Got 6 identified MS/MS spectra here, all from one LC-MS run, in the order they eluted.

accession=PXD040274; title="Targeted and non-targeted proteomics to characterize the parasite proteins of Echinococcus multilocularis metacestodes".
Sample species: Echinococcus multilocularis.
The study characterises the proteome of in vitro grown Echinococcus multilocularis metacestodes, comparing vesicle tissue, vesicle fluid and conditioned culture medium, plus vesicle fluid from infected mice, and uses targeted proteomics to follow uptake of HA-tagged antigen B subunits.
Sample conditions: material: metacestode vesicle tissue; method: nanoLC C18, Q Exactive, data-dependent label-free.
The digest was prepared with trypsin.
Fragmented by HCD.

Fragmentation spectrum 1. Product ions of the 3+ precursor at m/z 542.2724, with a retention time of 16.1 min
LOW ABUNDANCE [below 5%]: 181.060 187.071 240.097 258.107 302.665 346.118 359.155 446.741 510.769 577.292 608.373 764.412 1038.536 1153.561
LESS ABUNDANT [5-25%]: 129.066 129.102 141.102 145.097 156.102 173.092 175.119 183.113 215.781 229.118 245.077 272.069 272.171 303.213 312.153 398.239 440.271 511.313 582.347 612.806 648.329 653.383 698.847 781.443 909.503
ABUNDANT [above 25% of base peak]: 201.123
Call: DITAADEQQAAAHKR
Match confidence: almost certain
Also possible: -
Mods: none; Elemental formula: C66H109N23O25; Explained intensity: 77%; Organism: Echinococcus multilocularis; Measured neutral mass: 1623.795 Da
What each peak is: [(175.119, "y1"), (303.213, "y2"), (440.271, "y3"), (511.313, "y4"), (582.347, "y5"), (653.383, "y6"), (781.443, "y7"), (909.503, "y8"), (1038.536, "y9"), (1153.561, "y10"), (577.292, "y10²⁺"), (612.806, "y11²⁺"), (648.329, "y12²⁺"), (698.847, "y13²⁺"), (229.118, "b2"), (764.412, "y7-NH3"), (446.741, "y8-NH3²⁺"), (510.769, "y9-H2O²⁺"), (312.153, "b3-H2O"), (201.123, "a2"), (145.097, "int. TA-CO"), (173.092, "int. TA"), (187.071, "int. AD"), (240.097, "int. EQ-H2O"), (245.077, "int. DE"), (258.107, "int. EQ"), (359.155, "int. TAAD")]

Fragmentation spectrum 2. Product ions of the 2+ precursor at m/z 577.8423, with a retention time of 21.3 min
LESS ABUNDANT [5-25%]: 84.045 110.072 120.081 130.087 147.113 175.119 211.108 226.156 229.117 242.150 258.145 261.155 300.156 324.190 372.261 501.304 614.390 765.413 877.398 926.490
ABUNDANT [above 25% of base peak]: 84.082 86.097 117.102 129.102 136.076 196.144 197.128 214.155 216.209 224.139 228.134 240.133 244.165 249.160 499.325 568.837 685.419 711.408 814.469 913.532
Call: QLVEALEKPK
Match confidence: almost certain
Also possible: -
Mods: none; Elemental formula: C52H91N13O16; Explained intensity: 61%; Organism: Echinococcus multilocularis; Measured neutral mass: 1153.670 Da
What each peak is: [(147.113, "y1"), (244.165, "y2"), (372.261, "y3"), (501.304, "y4"), (614.390, "y5"), (685.419, "y6"), (814.469, "y7"), (913.532, "y8"), (242.150, "b2"), (129.102, "y1-H2O"), (130.087, "y1-NH3"), (226.156, "y2-H2O"), (224.139, "b2-H2O"), (324.190, "b3-NH3"), (765.413, "b7-H2O"), (214.155, "a2"), (568.837, "precursor-H2O²⁺"), (211.108, "int. VE-H2O"), (229.117, "int. VE"), (240.133, "int. EK-H2O"), (258.145, "int. EK"), (300.156, "int. VEA"), (84.045, "immonium E-H2O"), (84.082, "immonium K-NH3"), (86.097, "immonium L/I")]

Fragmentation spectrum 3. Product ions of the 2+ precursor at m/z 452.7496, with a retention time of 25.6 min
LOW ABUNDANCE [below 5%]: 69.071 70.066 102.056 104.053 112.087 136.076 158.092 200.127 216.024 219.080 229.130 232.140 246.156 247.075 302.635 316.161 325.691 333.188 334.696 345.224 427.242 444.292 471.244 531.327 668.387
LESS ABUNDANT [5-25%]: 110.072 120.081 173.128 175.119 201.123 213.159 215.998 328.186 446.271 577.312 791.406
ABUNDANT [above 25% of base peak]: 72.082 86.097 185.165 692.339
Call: IVDMLSAR
Match confidence: almost certain
Also possible: -
Mods: none; Elemental formula: C38H69N11O12S; Explained intensity: 84%; Organism: Echinococcus multilocularis; Measured neutral mass: 903.485 Da
What each peak is: [(175.119, "y1"), (246.156, "y2"), (333.188, "y3"), (446.271, "y4"), (577.312, "y5"), (692.339, "y6"), (791.406, "y7"), (213.159, "b2"), (328.186, "b3"), (158.092, "y1-NH3"), (229.130, "y2-NH3"), (316.161, "y3-NH3"), (185.165, "a2"), (173.128, "int. LS-CO"), (201.123, "int. LS"), (219.080, "int. DM-CO"), (247.075, "int. DM"), (72.082, "immonium V"), (86.097, "immonium L/I"), (104.053, "immonium M"), (112.087, "immonium R-NH3")]

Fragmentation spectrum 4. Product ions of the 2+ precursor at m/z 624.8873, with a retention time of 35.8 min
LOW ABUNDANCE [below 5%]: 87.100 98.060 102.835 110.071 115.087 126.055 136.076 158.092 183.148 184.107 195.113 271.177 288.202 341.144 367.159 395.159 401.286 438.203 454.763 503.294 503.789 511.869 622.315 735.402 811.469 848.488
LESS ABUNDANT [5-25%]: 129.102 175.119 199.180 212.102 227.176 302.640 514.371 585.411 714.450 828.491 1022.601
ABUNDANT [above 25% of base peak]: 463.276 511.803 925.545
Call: ILPPNEALLLR
Match confidence: almost certain
Also possible: -
Mods: none; Elemental formula: C58H101N15O15; Explained intensity: 89%; Measured neutral mass: 1247.760 Da
What each peak is: [(175.119, "y1"), (288.202, "y2"), (401.286, "y3"), (514.371, "y4"), (585.411, "y5"), (714.450, "y6"), (828.491, "y7"), (925.545, "y8"), (463.276, "y8²⁺"), (1022.601, "y9"), (511.803, "y9²⁺"), (227.176, "b2"), (735.402, "b7"), (848.488, "b8"), (158.092, "y1-NH3"), (271.177, "y2-NH3"), (811.469, "y7-NH3"), (454.763, "y8-NH3²⁺"), (503.294, "y9-NH3²⁺"), (199.180, "a2"), (184.107, "int. PN-CO"), (195.113, "int. PP"), (212.102, "int. PN"), (341.144, "int. PNE"), (622.315, "int. PPNEAL")]

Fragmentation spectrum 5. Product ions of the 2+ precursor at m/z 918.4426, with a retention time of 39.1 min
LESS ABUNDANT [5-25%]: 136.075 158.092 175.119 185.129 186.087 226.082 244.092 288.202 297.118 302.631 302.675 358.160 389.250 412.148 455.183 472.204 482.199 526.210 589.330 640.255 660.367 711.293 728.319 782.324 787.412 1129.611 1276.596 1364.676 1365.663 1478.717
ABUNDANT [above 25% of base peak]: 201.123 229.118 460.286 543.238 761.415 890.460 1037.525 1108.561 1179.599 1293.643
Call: DLENANAAFETAEATLR
Match confidence: almost certain
Also possible: -
Mods: none; Elemental formula: C77H122N22O30; Explained intensity: 86%; Organism: Echinococcus multilocularis; Measured neutral mass: 1834.871 Da
What each peak is: [(175.119, "y1"), (288.202, "y2"), (389.250, "y3"), (460.286, "y4"), (589.330, "y5"), (660.367, "y6"), (761.415, "y7"), (890.460, "y8"), (1037.525, "y9"), (1108.561, "y10"), (1179.599, "y11"), (1293.643, "y12"), (1364.676, "y13"), (1478.717, "y14"), (229.118, "b2"), (358.160, "b3"), (472.204, "b4"), (543.238, "b5"), (728.319, "b7"), (158.092, "y1-NH3"), (526.210, "b5-NH3"), (640.255, "b6-NH3"), (711.293, "b7-NH3"), (782.324, "b8-NH3"), (201.123, "a2"), (186.087, "int. NA"), (226.082, "int. EN-H2O"), (244.092, "int. EN")]

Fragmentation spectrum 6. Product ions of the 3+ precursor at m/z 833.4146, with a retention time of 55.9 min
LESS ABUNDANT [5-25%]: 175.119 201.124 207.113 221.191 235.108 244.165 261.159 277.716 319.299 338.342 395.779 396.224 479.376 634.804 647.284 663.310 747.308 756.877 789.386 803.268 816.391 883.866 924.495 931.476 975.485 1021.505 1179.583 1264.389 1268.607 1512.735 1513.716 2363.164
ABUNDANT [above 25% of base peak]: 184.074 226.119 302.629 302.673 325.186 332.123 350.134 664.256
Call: FSDLPQVAQPFVGHWANVC(cam)TPK
Match confidence: highly likely
Also possible: -
Mods: carbamidomethylation on C19; Elemental formula: C115H168N30O31S; Explained intensity: 32%; Organism: Echinococcus multilocularis; Measured neutral mass: 2497.222 Da
What each peak is: [(244.165, "y2"), (789.386, "y7"), (975.485, "y8"), (1268.607, "y11"), (634.804, "y11²⁺"), (1512.735, "y13"), (756.877, "y13²⁺"), (235.108, "b2"), (350.134, "b3"), (332.123, "b3-H2O"), (207.113, "a2"), (325.186, "int. PQV"), (396.224, "int. PQVA")]